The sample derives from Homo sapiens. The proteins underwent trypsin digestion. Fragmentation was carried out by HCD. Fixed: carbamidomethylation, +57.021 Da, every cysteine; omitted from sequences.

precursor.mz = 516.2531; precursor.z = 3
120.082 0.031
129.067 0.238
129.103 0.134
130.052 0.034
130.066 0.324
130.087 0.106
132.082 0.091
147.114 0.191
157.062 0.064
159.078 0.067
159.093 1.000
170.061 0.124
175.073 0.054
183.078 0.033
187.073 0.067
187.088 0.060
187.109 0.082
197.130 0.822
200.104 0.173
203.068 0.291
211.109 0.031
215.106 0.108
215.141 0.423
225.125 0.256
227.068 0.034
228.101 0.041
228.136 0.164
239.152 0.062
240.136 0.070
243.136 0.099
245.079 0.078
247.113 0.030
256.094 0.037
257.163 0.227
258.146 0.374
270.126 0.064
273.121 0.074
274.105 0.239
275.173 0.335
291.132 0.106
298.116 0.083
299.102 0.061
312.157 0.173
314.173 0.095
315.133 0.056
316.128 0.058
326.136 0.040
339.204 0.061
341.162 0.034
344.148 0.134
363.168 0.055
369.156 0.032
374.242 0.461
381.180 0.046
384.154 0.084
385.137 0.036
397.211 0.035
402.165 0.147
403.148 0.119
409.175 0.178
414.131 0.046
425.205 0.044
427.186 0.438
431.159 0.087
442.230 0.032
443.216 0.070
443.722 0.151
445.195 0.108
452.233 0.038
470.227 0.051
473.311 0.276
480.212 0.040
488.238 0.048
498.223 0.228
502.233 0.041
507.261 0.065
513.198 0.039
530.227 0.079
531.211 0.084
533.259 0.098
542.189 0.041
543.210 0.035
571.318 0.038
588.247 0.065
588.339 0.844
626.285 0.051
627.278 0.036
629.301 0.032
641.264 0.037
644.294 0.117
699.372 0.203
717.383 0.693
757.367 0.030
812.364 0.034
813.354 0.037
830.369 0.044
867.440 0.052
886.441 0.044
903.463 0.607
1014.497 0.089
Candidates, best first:
1) EISDAQWEDVVQK (prob. 0.99)
Modifications: none; Molecular formula: C67H103N17O25; Calculated monoisotopic mass: 1545.7311 Da; Intensity explained: 71%; Cleavages seen: 9 of 12; Protein's organism: Homo sapiens; Measured neutral mass: 1545.737 Da; Residues whose order the peaks leave open: E1-I2, S3-D4, A5-Q6
Annotated peaks: 129.103 y1-H2O | 130.087 y1-NH3 | 147.114 y1 | 159.078 internal-DA-CO | 159.093 W immonium | 175.073 internal-SD-CO | 187.073 internal-DA | 187.109 internal-DV-CO | 200.104 internal-AQ | 203.068 internal-SD | 215.106 internal-DV | 215.141 a2 | 225.125 b2-H2O | 227.068 internal-ED-H2O | 228.136 internal-VQ | 243.136 b2 | 245.079 internal-ED | 256.094 internal-SDA-H2O | 257.163 y2-H2O | 258.146 y2-NH3 | 274.105 internal-SDA | 275.173 y2 | 312.157 b3-H2O | 314.173 internal-DVV | 315.133 internal-DAQ | 326.136 internal-EDV-H2O | 344.148 internal-EDV | 374.242 y3 | 402.165 internal-SDAQ | 427.186 b4-H2O | 431.159 internal-WED | 442.230 internal-DVVQ | 443.216 internal-EDVV | 443.722 y7-NH3 2+ | 445.195 b4 | 452.233 y7 2+ | 473.311 y4 | 498.223 b5-H2O | 507.261 y8-H2O 2+ | 530.227 internal-WEDV | 571.318 y5-NH3 | 588.339 y5 | 626.285 b6-H2O | 644.294 b6 | 699.372 y6-H2O | 717.383 y6 | 812.364 b7-H2O | 813.354 b7-NH3 | 830.369 b7 | 886.441 y7-NH3 | 903.463 y7 | 1014.497 y8-NH3